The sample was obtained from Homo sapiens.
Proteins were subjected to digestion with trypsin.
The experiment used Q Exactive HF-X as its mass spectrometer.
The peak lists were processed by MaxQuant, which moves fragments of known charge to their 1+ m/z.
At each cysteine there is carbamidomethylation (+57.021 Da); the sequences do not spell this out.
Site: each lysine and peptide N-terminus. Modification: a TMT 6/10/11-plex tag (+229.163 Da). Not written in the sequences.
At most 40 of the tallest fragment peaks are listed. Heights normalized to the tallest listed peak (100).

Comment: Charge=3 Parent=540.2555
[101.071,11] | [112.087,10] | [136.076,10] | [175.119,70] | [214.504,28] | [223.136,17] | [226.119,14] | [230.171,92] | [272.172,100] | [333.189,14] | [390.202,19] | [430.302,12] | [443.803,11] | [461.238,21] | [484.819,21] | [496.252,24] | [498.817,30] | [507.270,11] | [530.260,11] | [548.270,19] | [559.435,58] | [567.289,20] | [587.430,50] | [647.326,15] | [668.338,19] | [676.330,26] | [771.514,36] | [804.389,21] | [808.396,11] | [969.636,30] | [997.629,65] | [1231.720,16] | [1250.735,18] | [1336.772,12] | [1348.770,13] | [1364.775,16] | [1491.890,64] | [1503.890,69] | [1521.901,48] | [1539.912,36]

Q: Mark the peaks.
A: 175.119 is y1; 333.189 is y3; 496.252 is y4; 567.289 is y5; 668.338 is y6; 390.202 is b1; 461.238 is b2; 548.270 is b3; 676.330 is b4; 804.389 is b6; 808.396 is y8-CH4SO; 530.260 is b3-H2O; 101.071 is imm(Q); 112.087 is imm(R-NH3); 136.076 is imm(Y); 230.171 is intact tag

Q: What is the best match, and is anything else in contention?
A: CASQAGM[+15.9949]TAYGTR
Confidence: probable, 95%
Alternative assignments: CASQSGMTAYGTR (unlikely, 5%)

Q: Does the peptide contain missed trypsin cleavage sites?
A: No missed cleavages.

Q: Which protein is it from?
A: Calponin-3 (CNN3, Q15417), residues 173 to 185.